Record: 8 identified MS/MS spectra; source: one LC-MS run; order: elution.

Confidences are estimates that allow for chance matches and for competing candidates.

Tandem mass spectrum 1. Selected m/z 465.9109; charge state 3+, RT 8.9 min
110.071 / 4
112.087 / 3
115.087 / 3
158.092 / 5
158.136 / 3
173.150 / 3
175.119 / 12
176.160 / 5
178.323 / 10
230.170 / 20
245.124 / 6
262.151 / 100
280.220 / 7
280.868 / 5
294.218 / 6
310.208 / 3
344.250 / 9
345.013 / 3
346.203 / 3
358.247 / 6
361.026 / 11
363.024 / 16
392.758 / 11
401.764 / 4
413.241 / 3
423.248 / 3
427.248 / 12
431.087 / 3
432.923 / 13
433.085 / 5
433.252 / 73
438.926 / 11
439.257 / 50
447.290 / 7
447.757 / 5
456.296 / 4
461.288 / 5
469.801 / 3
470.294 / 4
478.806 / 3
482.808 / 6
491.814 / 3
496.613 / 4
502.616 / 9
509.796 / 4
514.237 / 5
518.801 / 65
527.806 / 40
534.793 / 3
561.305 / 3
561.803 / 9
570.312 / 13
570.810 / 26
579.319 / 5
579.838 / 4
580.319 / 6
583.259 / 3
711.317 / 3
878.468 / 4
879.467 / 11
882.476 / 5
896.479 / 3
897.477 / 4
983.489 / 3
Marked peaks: 175.119 (y1) | 262.151 (y2) | 514.237 (y4) | 294.218 (b1++) | 358.247 (b2++) | 158.092 (y1-NH3) | 245.124 (y2-NH3) | 583.259 (y5-H3PO4) | 711.317 (y6-H3PO4) | 392.758 (b3-H3PO4++) | 461.288 (b4-H3PO4++) | 518.801 (b5-H3PO4++) | 433.252 (prec-H3PO4+++) | 110.071 (H immonium) | 112.087 (R-NH3 immonium) | 230.170 (tag ion)
Interpretation: (tmt)-K(tmt)QS(ph)HDSR
How sure: almost certain
Mods: a TMT 6/10/11-plex tag on the N-terminus, a TMT 6/10/11-plex tag on K1 and phosphorylation on S3 | Intensity explained: 47% | Bonds covered: 5 of 6 | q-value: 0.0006

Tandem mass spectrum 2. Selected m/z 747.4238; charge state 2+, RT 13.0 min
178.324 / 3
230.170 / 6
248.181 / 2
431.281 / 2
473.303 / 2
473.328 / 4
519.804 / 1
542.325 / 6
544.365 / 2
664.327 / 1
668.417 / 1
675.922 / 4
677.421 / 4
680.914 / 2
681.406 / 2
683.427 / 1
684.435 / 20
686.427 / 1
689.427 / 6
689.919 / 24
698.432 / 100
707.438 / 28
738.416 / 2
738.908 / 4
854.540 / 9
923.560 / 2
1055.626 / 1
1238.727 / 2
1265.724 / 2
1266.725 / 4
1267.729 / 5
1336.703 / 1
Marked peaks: 473.328 (y2) | 544.365 (y3) | 854.540 (y6) | 473.303 (b2) | 683.427 (y4-NH3) | 923.560 (y7-H3PO4) | 542.325 (b3-H3PO4) | 698.432 (prec-H3PO4++) | 738.416 (prec-H2O++) | 738.908 (prec-NH3++) | 230.170 (tag ion)
Interpretation: (tmt)-SRS(ph)PGRAPK(tmt)
How sure: almost certain
Mods: a TMT 6/10/11-plex tag on the N-terminus, phosphorylation on S3 and a TMT 6/10/11-plex tag on K9 | Intensity explained: 54% | Bonds covered: 4 of 8 | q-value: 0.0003

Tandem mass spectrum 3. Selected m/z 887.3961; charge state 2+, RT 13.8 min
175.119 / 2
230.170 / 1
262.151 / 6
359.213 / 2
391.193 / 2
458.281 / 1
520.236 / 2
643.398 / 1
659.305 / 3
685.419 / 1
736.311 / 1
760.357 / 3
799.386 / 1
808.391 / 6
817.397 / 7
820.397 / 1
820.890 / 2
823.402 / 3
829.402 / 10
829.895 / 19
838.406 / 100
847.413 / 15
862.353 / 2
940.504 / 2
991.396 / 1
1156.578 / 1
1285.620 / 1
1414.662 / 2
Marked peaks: 175.119 (y1) | 262.151 (y2) | 391.193 (y3) | 520.236 (y4) | 736.311 (y6) | 359.213 (b1) | 458.281 (b2) | 685.419 (b4) | 862.353 (y8-H3PO4) | 991.396 (y9-H3PO4) | 659.305 (y12-H3PO4++) | 940.504 (b7-H3PO4) | 1156.578 (b9-H3PO4) | 1285.620 (b10-H3PO4) | 1414.662 (b11-H3PO4) | 838.406 (prec-H3PO4++) | 230.170 (tag ion)
Interpretation: (tmt)-EVAREGS(ph)SEEESR
How sure: almost certain
Mods: a TMT 6/10/11-plex tag on the N-terminus and phosphorylation on S7 | Intensity explained: 66% | Bonds covered: 8 of 12

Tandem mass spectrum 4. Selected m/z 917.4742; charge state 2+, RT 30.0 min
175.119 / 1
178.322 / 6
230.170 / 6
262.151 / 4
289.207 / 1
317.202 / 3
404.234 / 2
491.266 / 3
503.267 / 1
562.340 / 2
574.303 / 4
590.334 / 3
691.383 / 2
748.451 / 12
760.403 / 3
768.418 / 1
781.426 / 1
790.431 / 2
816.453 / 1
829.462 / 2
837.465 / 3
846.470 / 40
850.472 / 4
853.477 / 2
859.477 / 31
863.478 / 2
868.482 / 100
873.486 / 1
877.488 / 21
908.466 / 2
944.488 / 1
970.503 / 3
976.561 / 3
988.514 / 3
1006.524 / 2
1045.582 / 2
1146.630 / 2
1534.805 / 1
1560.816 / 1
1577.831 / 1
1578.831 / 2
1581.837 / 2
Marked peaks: 175.119 (y1) | 262.151 (y2) | 748.451 (y4) | 863.478 (y5) | 976.561 (y6) | 317.202 (b1) | 404.234 (b2) | 491.266 (b3) | 590.334 (b4) | 691.383 (b5) | 1045.582 (y7-H3PO4) | 1146.630 (y8-H3PO4) | 760.403 (b6-H3PO4) | 873.486 (b7-H3PO4) | 988.514 (b8-H3PO4) | 781.426 (b11-H3PO4++) | 289.207 (a1) | 562.340 (a4) | 868.482 (prec-H3PO4++) | 908.466 (prec-H2O++) | 230.170 (tag ion)
Interpretation: (tmt)-SSSVTS(ph)IDK(tmt)ESR
How sure: almost certain
Mods: a TMT 6/10/11-plex tag on the N-terminus, phosphorylation on S6 and a TMT 6/10/11-plex tag on K9 | Intensity explained: 55% | Bonds covered: 10 of 11

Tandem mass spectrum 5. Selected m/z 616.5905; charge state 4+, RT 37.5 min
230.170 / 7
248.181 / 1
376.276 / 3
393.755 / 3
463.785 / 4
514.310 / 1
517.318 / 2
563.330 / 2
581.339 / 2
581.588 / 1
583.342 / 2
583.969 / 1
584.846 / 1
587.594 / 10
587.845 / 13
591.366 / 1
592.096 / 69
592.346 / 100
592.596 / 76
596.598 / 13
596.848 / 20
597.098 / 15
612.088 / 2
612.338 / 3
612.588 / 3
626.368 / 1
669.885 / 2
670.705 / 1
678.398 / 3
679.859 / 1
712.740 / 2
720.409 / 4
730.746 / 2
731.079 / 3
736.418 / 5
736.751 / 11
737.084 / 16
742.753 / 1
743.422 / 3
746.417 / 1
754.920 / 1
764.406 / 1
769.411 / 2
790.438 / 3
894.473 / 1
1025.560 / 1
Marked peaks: 376.276 (y1) | 591.366 (y3) | 678.398 (y4) | 894.473 (y6) | 626.368 (y7++) | 669.885 (y8++) | 720.409 (y9++) | 517.318 (b3) | 393.755 (b5++) | 754.920 (y10-H3PO4++) | 790.438 (y11-H3PO4++) | 463.785 (b7-H3PO4++) | 514.310 (b8-H3PO4++) | 592.096 (prec-H3PO4++++) | 612.088 (prec-H2O++++) | 612.338 (prec-NH3++++) | 230.170 (tag ion) | 592.346 (prec-H3PO4++++ M+1) | 592.596 (prec-H3PO4++++ M+2) | 612.588 (prec-NH3++++ M+1)
Interpretation: (tmt)-LSSLRAS(ph)TSK(tmt)SESSQK(tmt)
How sure: almost certain
Mods: a TMT 6/10/11-plex tag on the N-terminus, phosphorylation on S7, a TMT 6/10/11-plex tag on K10 and a TMT 6/10/11-plex tag on K16 | Intensity explained: 68% | Bonds covered: 9 of 15 | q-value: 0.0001

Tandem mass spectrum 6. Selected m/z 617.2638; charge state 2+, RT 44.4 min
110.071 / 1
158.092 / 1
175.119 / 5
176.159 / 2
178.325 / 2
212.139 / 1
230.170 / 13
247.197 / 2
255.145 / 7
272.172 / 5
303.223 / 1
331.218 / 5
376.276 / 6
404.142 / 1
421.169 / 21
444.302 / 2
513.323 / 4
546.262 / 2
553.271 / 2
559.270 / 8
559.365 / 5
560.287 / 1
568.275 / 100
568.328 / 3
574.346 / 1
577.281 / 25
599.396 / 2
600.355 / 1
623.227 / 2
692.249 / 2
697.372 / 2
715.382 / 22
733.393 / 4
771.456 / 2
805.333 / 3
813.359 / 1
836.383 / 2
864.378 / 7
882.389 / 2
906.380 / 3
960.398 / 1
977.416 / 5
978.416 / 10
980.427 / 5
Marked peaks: 175.119 (y1) | 272.172 (y2) | 421.169 (y3) | 623.227 (y5) | 331.218 (b1) | 444.302 (b2) | 813.359 (b5) | 158.092 (y1-NH3) | 255.145 (y2-NH3) | 404.142 (y3-NH3) | 692.249 (y6-H3PO4) | 805.333 (y7-H3PO4) | 513.323 (b3-H3PO4) | 600.355 (b4-H3PO4) | 715.382 (b5-H3PO4) | 864.378 (b6-H3PO4) | 303.223 (a1) | 568.275 (prec-H3PO4++) | 230.170 (tag ion)
Interpretation: (tmt)-TLS(ph)SDC(mmts)PR
How sure: almost certain
Mods: a TMT 6/10/11-plex tag on the N-terminus, phosphorylation on S3 and methylthio (MMTS) blocking on C6 | Intensity explained: 68% | Bonds covered: 6 of 7 | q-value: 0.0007

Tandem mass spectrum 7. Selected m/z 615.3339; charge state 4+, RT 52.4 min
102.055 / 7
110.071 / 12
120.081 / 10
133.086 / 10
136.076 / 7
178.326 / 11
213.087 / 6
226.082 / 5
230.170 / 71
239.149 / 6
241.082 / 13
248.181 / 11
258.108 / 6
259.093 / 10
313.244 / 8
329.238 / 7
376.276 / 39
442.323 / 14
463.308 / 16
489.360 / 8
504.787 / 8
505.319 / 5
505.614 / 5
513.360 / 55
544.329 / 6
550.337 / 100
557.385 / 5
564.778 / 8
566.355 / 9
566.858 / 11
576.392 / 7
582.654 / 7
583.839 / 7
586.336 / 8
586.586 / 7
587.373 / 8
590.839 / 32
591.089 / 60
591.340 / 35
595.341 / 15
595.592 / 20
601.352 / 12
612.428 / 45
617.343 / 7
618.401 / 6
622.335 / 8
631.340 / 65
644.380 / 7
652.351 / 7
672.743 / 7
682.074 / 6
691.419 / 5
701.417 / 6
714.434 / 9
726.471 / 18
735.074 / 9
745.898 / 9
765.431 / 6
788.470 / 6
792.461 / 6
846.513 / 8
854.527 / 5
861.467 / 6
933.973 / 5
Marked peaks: 376.276 (y1) | 489.360 (y2) | 618.401 (y3) | 846.513 (y5) | 550.337 (y7++) | 652.351 (b4) | 765.431 (b5) | 504.787 (b7++) | 631.340 (b10-H3PO4++) | 590.839 (prec-H3PO4++++) | 102.055 (E immonium) | 120.081 (F immonium) | 230.170 (tag ion) | 591.089 (prec-H3PO4++++ M+1) | 591.340 (prec-H3PO4++++ M+2)
Interpretation: (tmt)-TSFSLSRPSS(ph)PRVEELK(tmt)
How sure: almost certain
Mods: a TMT 6/10/11-plex tag on the N-terminus, phosphorylation on S10 and a TMT 6/10/11-plex tag on K17 | Intensity explained: 48% | Bonds covered: 8 of 16

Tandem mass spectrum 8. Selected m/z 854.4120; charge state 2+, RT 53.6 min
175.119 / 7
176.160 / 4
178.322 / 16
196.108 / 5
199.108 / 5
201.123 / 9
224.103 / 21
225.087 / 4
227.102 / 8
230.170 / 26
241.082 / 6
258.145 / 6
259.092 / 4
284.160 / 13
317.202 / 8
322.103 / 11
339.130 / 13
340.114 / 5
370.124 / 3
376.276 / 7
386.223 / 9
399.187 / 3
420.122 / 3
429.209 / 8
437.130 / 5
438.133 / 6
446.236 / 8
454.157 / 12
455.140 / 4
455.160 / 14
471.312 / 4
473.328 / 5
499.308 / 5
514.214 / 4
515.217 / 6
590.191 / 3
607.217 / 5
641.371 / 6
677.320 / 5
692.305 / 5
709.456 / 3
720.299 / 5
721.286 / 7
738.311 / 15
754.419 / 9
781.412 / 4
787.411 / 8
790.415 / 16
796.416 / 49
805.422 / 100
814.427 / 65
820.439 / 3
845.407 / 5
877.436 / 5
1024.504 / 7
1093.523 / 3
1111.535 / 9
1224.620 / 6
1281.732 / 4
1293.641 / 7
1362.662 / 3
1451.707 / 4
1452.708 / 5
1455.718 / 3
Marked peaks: 175.119 (y1) | 446.236 (y4) | 677.320 (y7) | 877.436 (y9) | 1024.504 (y10) | 1111.535 (y11) | 1224.620 (y12) | 317.202 (b1) | 429.209 (y4-NH3) | 1093.523 (y11-H2O) | 1293.641 (y13-H3PO4) | 386.223 (b2-H3PO4) | 499.308 (b3-H3PO4) | 820.439 (b6-H3PO4) | 805.422 (prec-H3PO4++) | 845.407 (prec-H2O++) | 258.145 (internal LSG) | 230.170 (tag ion)
Interpretation: (tmt)-SS(ph)LSFSLSGSPSSR
How sure: almost certain
Mods: a TMT 6/10/11-plex tag on the N-terminus and phosphorylation on S2 | Intensity explained: 35% | Bonds covered: 8 of 13 | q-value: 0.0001

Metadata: This one is from Mus musculus. Experimental condition: strain: C57BL/6J; material: quadriceps muscle; extract: TiO2 phosphopeptide enrichment (acetyl-lysine flow-through); sex: male; mixed groups: young, aged, aged + Corylin, pooled reference. Protease for the digest: trypsin. The mass spectrometer was Orbitrap Fusion Lumos.